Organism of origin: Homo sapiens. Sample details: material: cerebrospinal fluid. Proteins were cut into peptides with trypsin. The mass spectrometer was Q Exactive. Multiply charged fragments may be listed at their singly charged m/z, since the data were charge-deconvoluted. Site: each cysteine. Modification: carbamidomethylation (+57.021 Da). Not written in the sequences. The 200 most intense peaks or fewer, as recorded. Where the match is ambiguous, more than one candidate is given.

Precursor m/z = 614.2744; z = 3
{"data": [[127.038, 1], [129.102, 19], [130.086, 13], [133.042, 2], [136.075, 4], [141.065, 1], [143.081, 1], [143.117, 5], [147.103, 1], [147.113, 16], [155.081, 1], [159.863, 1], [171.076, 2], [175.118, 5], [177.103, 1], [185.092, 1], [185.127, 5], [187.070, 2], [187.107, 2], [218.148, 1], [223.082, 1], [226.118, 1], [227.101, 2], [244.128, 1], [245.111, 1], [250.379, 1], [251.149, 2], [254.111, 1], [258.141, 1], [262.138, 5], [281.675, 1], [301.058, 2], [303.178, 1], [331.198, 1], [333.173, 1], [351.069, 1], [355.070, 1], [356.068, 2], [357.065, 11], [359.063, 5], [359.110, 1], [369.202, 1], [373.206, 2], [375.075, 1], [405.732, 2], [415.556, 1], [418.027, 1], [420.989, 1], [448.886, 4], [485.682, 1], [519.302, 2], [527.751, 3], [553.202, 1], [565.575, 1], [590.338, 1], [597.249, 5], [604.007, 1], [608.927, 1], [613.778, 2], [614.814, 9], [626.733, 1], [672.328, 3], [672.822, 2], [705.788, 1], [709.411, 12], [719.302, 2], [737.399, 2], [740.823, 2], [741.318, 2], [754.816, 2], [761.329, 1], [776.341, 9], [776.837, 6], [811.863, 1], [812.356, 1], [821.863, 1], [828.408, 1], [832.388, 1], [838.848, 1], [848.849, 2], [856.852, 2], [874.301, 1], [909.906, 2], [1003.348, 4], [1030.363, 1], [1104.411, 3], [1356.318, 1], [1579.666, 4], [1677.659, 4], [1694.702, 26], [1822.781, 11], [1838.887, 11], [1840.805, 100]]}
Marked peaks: 147.113: y1, 262.138: y2, 333.173: y3, 1003.348: y8, 1104.411: y9, 761.329: y13++, 519.302: b4, 590.338: b5, 737.399: b6, 369.202: b6++, 719.302: b11++, 754.816: b12++, 1579.666: b13, 1694.702: b14, 129.102: y1-H2O, 130.086: y1-NH3, 244.128: y2-H2O, 245.111: y2-NH3, 251.149: b4-H2O++, 1677.659: b14-NH3, 838.848: b14-H2O++, 709.411: a6, 1840.805: precursor, 133.042: immonium C(cam), 136.075: immonium Y
Proposed peptides:
  RYKAAFTECCQAADK, carrying a sodium ion in place of a proton (+21.982 Da) at an undetermined site (90%)
From protein: Albumin (ALB, P02768)
Position in protein: 184-198
Protein's organism: Homo sapiens